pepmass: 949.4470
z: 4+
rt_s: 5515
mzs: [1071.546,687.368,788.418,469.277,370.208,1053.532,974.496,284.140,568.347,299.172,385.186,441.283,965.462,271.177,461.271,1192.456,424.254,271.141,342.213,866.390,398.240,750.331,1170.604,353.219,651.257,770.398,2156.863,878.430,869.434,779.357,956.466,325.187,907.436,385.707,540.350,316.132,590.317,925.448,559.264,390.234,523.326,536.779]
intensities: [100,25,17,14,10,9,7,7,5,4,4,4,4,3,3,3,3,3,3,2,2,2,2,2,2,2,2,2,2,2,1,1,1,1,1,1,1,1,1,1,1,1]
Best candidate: GAAVAVVGDEWTMEEDVSKPMSMGFVPWTPEAGSVK (strong)
Mods: none; Formula: C168H256N40O54S3; Calculated monoisotopic mass: 3793.7678 Da; Error: -2.3 ppm; Matched intensity: 87%; Bonds covered: 13 of 35; Species: Sordaria macrospora; Observed mass: 3793.759 Da; Order taken from the database: G1-V4, G8-E10, W11-F25, G33-K36
Identified fragments:
1071.55 → y10+
687.37 → y7+
788.42 → y8+
469.28 → b6+
370.21 → b5+
1053.53 → y10-H2O+
974.50 → y9+
284.14 → internal-PW
568.35 → b7+
299.17 → b4+
385.19 → internal-PWT
441.28 → a6+
271.18 → a4+
461.27 → y5+
342.21 → a5+
1170.60 → y11+
770.40 → y8-H2O+
869.43 → b10+
385.71 → y8-H2O++
540.35 → a7+
316.13 → internal-PMS
590.32 → y6+
390.23 → y4+

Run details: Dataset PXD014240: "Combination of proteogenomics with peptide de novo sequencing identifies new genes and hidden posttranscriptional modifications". Organism: Sordaria macrospora. Conditions of this sample: strain: R19027 (wild type); genotype: wild type; genome: PRJNA391581; material: mycelium; time: 7 days; medium: BMM liquid medium; method: trypsin digestion, pH 8. The protease here was trypsin.